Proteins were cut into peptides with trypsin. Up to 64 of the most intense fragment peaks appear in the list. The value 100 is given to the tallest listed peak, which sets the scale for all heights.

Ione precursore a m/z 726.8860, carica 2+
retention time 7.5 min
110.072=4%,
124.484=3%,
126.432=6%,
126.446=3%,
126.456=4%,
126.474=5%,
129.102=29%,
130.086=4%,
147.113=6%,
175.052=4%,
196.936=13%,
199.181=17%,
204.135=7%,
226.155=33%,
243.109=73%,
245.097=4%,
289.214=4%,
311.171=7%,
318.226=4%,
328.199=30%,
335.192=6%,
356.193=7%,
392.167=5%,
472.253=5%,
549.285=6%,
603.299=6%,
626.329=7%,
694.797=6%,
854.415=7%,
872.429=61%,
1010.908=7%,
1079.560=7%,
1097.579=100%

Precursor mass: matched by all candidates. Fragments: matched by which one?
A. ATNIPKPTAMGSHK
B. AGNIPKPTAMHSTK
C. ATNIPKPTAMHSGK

B
Matched b and y ion counts: 1 for A, 8 for B and 2 for C.

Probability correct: 0.99
Ion assignments: Imm-H at 110.072; y1-H2O at 129.102; y1-NH3 at 130.086; y1 at 147.113; internal PK at 226.155; b3 at 243.109; a4 at 328.199; y3 at 335.192; b4 at 356.193; y4 at 472.253; y5 at 603.299; y8-H2O at 854.415; y8 at 872.429; y10-H2O at 1079.560; y10 at 1097.579